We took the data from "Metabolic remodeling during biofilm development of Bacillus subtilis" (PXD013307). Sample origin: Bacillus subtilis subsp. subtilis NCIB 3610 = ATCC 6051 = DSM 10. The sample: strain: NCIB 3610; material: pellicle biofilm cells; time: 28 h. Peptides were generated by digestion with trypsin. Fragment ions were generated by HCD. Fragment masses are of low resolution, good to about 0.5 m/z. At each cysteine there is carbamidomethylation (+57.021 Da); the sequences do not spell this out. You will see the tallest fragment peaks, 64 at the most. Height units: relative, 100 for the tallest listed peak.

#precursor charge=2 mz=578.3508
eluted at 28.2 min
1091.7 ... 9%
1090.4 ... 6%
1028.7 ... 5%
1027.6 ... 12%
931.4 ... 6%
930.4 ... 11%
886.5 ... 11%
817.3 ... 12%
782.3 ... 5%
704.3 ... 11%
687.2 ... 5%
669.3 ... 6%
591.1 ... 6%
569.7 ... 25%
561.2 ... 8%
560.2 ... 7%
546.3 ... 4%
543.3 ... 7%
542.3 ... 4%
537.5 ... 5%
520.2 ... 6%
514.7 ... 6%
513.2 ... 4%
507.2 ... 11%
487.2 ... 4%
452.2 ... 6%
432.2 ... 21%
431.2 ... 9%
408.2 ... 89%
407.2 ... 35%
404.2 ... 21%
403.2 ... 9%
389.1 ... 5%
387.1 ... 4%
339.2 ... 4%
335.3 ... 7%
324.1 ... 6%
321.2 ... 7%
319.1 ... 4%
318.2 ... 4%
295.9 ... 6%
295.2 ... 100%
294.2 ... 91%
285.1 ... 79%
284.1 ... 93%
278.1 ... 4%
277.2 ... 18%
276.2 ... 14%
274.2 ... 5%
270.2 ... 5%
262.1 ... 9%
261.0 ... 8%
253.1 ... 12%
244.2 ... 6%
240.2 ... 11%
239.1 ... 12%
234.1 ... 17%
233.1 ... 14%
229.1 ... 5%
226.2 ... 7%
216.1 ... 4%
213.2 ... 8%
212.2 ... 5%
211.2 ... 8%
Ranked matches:
* KPIILAGQGMK - 90%
PTMs: none
Precursor mass error: +2.2 ppm
Explained intensity: 12%
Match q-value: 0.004
Protein: Putative thiamine pyrophosphate-containing protein YdaP (ydaP, P96591)
Neutral mass: 1154.687 Da
Residues whose order the peaks leave open: G7-Q8, G9-K11
Matched peaks: 335.3 [y3], 520.2 [y5], 591.1 [y6], 704.3 [y7], 817.3 [y8], 930.4 [y9], 1027.6 [y10], 226.2 [b2], 339.2 [b3], 452.2 [b4], 318.2 [y3-NH3], 687.2 [y7-NH3], 321.2 [b3-H2O], 261.0 [y2-NH3 or y5^2+], 931.4 [y9 13C], 1028.7 [y10 13C]